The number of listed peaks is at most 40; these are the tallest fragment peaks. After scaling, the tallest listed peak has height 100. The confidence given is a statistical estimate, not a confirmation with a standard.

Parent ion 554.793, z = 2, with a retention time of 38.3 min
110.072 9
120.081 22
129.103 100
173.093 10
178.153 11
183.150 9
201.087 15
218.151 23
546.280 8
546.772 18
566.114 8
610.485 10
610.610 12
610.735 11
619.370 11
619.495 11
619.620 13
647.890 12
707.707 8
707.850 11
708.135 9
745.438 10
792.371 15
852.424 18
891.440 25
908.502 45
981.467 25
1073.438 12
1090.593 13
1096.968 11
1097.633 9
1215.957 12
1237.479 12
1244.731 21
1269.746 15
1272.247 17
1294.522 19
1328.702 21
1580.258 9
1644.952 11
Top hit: AEYKNWVKA 0.99
Modifications: none; Monoisotopic mass: 1107.5713 Da; Explained intensity: 23%; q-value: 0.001; Protein's organism: Homo sapiens; Neutral mass: 1107.571 Da; Stretches of unproven order: A1-E2, K4-W6, K8-A9
Fragment assignments: 173.09 a2, 201.09 b2, 218.15 y2, 546.28 p-NH3++, 745.44 y6, 792.37 b6, 891.44 b7, 908.50 y7

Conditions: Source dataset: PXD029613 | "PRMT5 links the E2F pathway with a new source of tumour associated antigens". The analysed material came from Homo sapiens. Experimental condition: strain: HCT116; material: colon cancer cells. Peptides analyzed as is, no protease digest. Acquisition instrument: Orbitrap Fusion Lumos.